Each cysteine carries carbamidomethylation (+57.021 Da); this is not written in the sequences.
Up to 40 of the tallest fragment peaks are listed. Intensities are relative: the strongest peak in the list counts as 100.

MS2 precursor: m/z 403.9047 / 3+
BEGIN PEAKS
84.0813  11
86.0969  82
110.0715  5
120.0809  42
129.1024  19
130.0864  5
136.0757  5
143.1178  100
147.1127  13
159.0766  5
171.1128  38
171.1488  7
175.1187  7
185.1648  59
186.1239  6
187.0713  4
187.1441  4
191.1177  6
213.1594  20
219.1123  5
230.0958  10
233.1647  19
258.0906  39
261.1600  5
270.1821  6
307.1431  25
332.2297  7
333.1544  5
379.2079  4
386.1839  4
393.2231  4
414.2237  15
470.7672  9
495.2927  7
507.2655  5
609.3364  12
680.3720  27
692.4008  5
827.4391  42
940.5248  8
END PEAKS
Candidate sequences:
1. AVVLFANYGKK - 99%
Mods: none | Elemental formula: C58H92N14O14 | Theoretical neutral mass: 1208.6917 Da | Matched intensity: 82% | Bond coverage: 8 of 10 | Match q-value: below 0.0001 | Organism: Nematostella vectensis | Order not shown by the fragments: A1-V2, G9-K10
Labelled peaks:
- 147.1127: y1
- 332.2297: y3
- 495.2927: y4
- 609.3364: y5
- 680.3720: y6
- 827.4391: y7
- 414.2237: y7^2
- 940.5248: y8
- 470.7672: y8^2
- 171.1128: b2
- 270.1821: b3
- 129.1024: y1-H2O
- 130.0864: y1-NH3
- 143.1178: a2
- 185.1648: int. VL-CO
- 186.1239: int. GK
- 191.1177: int. FA-CO
- 213.1594: int. VL
- 219.1123: int. FA
- 233.1647: int. LF-CO
- 261.1600: int. LF
- 333.1544: int. FAN
- 84.0813: Imm-K-NH3
- 86.0969: Imm-L/I
- 120.0809: Imm-F
- 136.0757: Imm-Y

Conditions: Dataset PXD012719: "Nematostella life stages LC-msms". Organism(s): Nematostella vectensis. The study compares proteomes, especially toxin abundances, across life stages of the sea anemone Nematostella vectensis. Unfertilized eggs (4 replicates) were re-run separately from other stages to avoid carry-over of abundant adult toxins, and one adult female sample was re-run for comparability with the earlier dataset. enzyme=trypsin. Spectra were recorded on Q Exactive using HCD fragmentation.